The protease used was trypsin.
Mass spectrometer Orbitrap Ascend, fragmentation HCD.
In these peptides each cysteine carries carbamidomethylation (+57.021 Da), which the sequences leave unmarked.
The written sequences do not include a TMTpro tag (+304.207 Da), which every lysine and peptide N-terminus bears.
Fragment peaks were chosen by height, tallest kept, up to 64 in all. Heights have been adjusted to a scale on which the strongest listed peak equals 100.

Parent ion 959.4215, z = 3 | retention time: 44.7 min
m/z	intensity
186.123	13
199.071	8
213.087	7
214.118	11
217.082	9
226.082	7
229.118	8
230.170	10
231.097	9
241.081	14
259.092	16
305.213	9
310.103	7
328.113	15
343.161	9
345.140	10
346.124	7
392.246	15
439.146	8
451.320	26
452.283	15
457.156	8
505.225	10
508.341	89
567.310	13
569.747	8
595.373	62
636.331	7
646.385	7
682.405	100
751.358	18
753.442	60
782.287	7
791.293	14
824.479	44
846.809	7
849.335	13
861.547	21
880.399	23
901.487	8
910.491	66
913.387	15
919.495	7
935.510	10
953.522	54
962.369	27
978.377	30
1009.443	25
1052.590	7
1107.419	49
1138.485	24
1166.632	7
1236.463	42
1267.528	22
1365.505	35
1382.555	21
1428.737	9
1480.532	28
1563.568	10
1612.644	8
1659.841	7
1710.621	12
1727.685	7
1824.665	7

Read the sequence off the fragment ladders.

Precursor record: m/z 959.4215 | charge 3+ | neutral mass 2875.243 Da.

y fragments, read from the C-terminus, starting with one water and one proton (19.018):
y1 451.320: +432.302 = K(+304.21)
y2 508.341: +57.021 = G
y3 595.373: +87.032 = S
y4 682.405: +87.032 = S
y5 753.442: +71.037 = A
y6 824.479: +71.037 = A
y7 953.522: +129.043 = E
y8 1052.590: +99.068 = V
y9 1166.632: +114.042 = N
Last y ion to MH+: 1709.62 = an open gap

Reading the b ions from the N-terminus, with a proton (1.007) as the start:
b1 452.283: +451.276 = F with the terminal +304.21
b2 567.310: +115.027 = D
b? 849.335: +282.025 = an open gap
b? 978.377: +129.042 = E
b? 1107.419: +129.042 = E
b? 1236.463: +129.044 = E
b? 1365.505: +129.042 = E
b? 1480.532: +115.027 = D
b? 1710.621: +230.089 = a gap that may be E + T, or M + V (this step gives no order)
b? 1824.665: +114.044 = N

That gives FD(282.025 Da)EEEED(230.089 Da)NVEAASSGK; these steps do not settle the rest.

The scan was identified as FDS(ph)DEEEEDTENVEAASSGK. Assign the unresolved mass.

S(ph)D accounts for the 282.025 gap (calc. 282.025).
TE accounts for the 230.089 gap (calc. 230.090).
The whole peptide comes to 2875.242 Da, against 2875.243 measured.

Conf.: almost certain, 99%
Assignments:
* 682.405 = y(4)
* 508.341 = y(2)
* 595.373 = y(3)
* 753.442 = y(5)
* 953.522 = y(7)
* 1107.419 = b(6)
* 824.479 = y(6)
* 1236.463 = b(7)
* 1365.505 = b(8)
* 978.377 = b(5)
* 1480.532 = b(9)
* 451.320 = y(1)
* 1009.443 = b(6)-98
* 1138.485 = b(7)-98
* 880.399 = b(5)-98
* 1267.528 = b(8)-98
* 1382.555 = b(9)-98
* 751.358 = b(4)-98
* 259.092 = EE internal
* 328.113 = EDT-18 internal
* 452.283 = b(1)
* 241.081 = EE-18 internal
* 567.310 = b(2)
* 186.123 = NV-28 internal
* 849.335 = b(4)
* 1710.621 = b(11)
* 214.118 = NV internal
* 1563.568 = b(10)-18
* 935.510 = y(7)-18
* 345.140 = TEN internal
* 343.161 = ENV internal
* 231.097 = TE internal
* 217.082 = DT internal
* 305.213 = intact tag
* 1612.644 = b(11)-98
* 199.071 = DT-18 internal
* 229.118 = VE internal
* 636.331 = b(3)-98
* 1824.665 = b(12)
* 213.087 = TE-18 internal
* 1166.632 = y(9)
* 1052.590 = y(8)
* 346.124 = EDT internal